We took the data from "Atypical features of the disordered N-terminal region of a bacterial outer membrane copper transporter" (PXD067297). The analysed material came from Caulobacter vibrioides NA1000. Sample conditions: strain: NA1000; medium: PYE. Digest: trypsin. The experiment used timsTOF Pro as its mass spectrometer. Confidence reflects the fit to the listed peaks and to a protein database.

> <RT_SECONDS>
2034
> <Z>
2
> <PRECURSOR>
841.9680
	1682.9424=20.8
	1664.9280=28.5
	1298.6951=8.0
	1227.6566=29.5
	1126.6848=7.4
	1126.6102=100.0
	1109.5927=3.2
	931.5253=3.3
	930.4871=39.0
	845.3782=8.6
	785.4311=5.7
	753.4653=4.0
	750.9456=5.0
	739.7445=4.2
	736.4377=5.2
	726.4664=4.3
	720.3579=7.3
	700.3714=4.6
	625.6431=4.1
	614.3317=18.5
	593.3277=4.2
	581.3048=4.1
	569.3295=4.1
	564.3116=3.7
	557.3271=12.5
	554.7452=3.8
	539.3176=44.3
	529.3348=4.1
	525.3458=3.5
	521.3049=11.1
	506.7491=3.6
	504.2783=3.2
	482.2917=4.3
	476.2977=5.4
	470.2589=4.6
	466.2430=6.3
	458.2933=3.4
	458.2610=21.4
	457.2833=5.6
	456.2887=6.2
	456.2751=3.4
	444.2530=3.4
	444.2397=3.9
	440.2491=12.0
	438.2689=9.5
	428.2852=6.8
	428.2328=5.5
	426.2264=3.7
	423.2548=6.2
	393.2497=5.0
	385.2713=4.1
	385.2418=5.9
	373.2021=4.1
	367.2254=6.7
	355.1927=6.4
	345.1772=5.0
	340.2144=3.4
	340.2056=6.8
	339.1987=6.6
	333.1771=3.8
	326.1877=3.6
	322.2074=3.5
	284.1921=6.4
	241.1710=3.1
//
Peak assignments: y5 504.2783, y7 720.3579, y9 930.4871, y11 1126.6102, y12 1227.6566, y12(2+) 614.3317, y13 1298.6951, y14(2+) 700.3714, y16(2+) 785.4311, b3 284.1921, b4 385.2418, b5 456.2751, b6 557.3271, b8 753.4653, y11-17 1109.5927, b5-18 438.2689, b6-18 539.3176, a5 428.2852, a6 529.3348
Leading candidate: IAVTATPVPLDTTNAAK
Certainty: 99%
Alternatives: none close
Molecular formula: C74H127N19O25
Calculated monoisotopic mass: 1681.9251 Da
Precursor error: -2.1 ppm
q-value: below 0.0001
From protein: Conserved hypothetical membrane protein (CCNA_00707, A0A0H3C6E7)
Residues: 44-60
Taxon: Caulobacter vibrioides
Precursor neutral mass: 1681.921 Da
Order not fixed by the main ion series: A2-V3, P7-V8, P9-L10, D11-T12, T13-K17